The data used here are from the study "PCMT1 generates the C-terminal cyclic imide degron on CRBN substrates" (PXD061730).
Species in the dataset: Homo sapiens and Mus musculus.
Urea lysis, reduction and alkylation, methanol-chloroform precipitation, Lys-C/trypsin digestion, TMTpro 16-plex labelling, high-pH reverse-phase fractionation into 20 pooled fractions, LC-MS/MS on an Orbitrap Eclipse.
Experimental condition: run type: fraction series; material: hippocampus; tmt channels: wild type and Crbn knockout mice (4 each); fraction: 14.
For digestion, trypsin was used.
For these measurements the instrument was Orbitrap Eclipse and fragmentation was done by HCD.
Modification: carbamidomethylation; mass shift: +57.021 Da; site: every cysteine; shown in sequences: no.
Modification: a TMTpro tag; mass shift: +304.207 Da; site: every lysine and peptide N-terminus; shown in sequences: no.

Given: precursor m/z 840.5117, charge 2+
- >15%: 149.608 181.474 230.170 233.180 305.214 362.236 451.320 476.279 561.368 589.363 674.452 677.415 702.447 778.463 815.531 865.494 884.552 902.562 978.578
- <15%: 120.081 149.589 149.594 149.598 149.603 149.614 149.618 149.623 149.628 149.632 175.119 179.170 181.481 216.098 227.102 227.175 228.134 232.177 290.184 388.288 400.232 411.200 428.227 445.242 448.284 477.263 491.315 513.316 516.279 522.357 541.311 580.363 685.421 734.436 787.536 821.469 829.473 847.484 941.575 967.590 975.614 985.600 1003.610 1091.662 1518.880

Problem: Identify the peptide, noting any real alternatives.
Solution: GNIIISTPEK
Certainty: 0.99

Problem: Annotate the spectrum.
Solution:
227.102  internal PE
227.175  internal II
228.134  internal NI
305.214  whole tag
362.236  b1
448.284  a2
451.320  y1
476.279  b2
561.368  a3
580.363  y2
589.363  b3
674.452  a4
677.415  y3
685.421  b4-NH3
702.447  b4
778.463  y4
787.536  a5
815.531  b5
847.484  y5-H2O
865.494  y5
884.552  b6-H2O
902.562  b6
975.614  a7
978.578  y6
985.600  b7-H2O
1003.610  b7
1091.662  y7

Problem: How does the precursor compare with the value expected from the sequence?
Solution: The calculated m/z is 840.5130, so the error is -1.6 ppm.

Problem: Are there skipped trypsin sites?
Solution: Missed sites: 0.